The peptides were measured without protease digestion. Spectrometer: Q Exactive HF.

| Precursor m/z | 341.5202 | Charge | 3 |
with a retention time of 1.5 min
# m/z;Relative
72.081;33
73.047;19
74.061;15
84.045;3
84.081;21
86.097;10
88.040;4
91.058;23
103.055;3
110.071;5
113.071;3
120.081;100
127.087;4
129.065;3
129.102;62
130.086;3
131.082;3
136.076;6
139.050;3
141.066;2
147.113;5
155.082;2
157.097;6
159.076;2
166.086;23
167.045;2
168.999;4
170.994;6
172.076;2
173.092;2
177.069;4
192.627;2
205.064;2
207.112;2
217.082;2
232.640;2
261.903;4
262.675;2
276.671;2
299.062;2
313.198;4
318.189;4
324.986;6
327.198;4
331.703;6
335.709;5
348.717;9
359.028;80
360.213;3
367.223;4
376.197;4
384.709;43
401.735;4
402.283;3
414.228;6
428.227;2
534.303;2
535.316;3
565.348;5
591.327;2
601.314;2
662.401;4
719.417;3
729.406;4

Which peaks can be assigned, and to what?
147.11 → y_1
74.06 → y_1^2
402.28 → y_3
565.35 → y_4
662.40 → y_5
331.70 → y_5^2
719.42 → y_6
360.21 → y_6^2
157.10 → b_2
130.09 → y_1-NH3
129.10 → a_2
72.08 → imm(V)
84.08 → imm(K-NH3)
136.08 → imm(Y)

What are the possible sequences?
GVM[+15.9949]GPYVRK (prob. 99%)

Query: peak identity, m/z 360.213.
m/z 360.213 represents y_6^2, namely the last 6 residues (GPYVRK), charge 2+.

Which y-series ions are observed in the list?
y1, y3, y4, y5 and y6.

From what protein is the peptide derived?
Phosphoglucomutase-like protein 5 (PGM5, Q15124), residues 232 to 240.